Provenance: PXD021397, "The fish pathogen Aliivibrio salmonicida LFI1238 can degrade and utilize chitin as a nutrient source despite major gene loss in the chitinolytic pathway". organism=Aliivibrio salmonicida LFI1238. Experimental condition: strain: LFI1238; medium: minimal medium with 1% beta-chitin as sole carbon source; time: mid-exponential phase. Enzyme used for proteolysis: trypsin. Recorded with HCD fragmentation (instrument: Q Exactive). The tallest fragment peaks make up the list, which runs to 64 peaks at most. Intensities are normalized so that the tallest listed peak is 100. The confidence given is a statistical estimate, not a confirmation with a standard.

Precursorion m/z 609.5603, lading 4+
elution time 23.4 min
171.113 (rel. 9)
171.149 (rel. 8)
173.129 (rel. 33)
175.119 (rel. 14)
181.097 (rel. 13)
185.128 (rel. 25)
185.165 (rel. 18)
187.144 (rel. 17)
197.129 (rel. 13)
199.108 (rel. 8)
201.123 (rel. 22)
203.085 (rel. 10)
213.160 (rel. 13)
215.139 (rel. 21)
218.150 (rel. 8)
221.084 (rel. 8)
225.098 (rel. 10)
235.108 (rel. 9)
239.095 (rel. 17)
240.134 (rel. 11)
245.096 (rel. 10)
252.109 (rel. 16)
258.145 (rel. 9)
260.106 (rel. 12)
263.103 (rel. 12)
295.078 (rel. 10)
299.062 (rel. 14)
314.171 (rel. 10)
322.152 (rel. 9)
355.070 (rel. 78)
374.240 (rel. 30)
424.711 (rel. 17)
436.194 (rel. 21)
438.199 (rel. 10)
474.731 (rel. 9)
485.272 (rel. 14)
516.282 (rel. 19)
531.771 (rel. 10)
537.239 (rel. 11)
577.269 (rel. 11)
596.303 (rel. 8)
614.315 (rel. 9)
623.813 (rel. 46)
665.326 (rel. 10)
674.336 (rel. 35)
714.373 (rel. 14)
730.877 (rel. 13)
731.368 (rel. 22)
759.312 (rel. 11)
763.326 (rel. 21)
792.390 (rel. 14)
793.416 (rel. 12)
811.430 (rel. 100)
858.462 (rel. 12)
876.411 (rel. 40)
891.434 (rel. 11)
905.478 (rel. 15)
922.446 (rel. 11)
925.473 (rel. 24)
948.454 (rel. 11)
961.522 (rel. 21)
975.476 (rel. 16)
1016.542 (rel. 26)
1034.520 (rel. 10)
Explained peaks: 811.43 = y8, 623.81 = y12++, 876.41 = b8, 674.34 = y13++, 374.24 = y4, 925.47 = y9, 436.19 = internal PSHN, 763.33 = b7, 252.11 = b4-NH3++, 975.48 = b9, 714.37 = y7, 730.88 = y14++, 263.10 = b2, 793.42 = y8-H2O, 531.77 = y10++, 438.20 = internal PPQD, 665.33 = y13-H2O++, 235.11 = a2, 322.15 = internal PSH
Proposed peptides:
#1 FDEKADGIVITPSHNPPQDGGIK (99%)
Modified residues: none; Molecular formula: C107H167N29O36; Theoretical neutral mass: 2434.2129 Da; Mass error: -0.3 ppm; Matched intensity: 40%; Backbone bonds with an ion: 11 of 22; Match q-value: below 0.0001; From protein: Phosphoglucomutase (pgm, B6EHM4); Measured neutral mass: 2434.212 Da